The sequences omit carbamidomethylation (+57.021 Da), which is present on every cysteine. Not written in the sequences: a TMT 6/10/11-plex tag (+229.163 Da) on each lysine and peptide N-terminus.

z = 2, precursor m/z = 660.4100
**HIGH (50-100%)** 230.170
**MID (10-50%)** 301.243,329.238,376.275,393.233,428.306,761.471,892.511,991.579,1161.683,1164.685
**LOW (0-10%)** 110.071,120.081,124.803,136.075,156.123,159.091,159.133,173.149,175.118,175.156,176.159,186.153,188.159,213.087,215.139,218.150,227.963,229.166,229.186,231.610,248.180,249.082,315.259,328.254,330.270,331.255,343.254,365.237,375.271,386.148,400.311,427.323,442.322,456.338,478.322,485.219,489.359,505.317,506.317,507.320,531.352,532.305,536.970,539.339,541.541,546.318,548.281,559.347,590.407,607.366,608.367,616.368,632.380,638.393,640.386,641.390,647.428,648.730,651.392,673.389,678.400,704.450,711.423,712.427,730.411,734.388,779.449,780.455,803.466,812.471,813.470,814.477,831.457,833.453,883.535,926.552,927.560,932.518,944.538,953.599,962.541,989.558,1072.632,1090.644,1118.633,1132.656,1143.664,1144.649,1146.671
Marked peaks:
ion	m/z
y1	376.28
y2	489.36
y3	590.41
y4	647.43
y5	704.45
y6	761.47
y7	892.51
y8	991.58
b1	329.24
b2	428.31
b3	559.35
b4	616.37
b5	673.39
b6	730.41
b7	831.46
b8	944.54
a1	301.24
a2	400.31
a3	531.35
a7	803.47
intact tag	230.17
Putative IDs:
1. VVMGGGTIK	99%
Mods: only the fixed ones
Theoretical neutral mass: 1318.8048 Da
Backbone bonds with an ion: 8 of 8
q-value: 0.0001
Source protein: alkaline phosphatase (Alp1, M9PD70)
Residues: 235-243
Protein's organism: Drosophila melanogaster
Precursor neutral mass: 1318.805 Da
Residues whose order the peaks leave open: none

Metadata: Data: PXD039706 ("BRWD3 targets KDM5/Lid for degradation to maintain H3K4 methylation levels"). Species of origin: Drosophila melanogaster. Sample conditions: material: embryos; time: 18-24 h after egg laying; extract: anti-HA immunoprecipitation; mixed conditions: BRWD3-HA IP and Oregon-R control IP, 3 replicates each. Proteolysis was carried out with trypsin. Data were collected with HCD fragmentation on Orbitrap Fusion.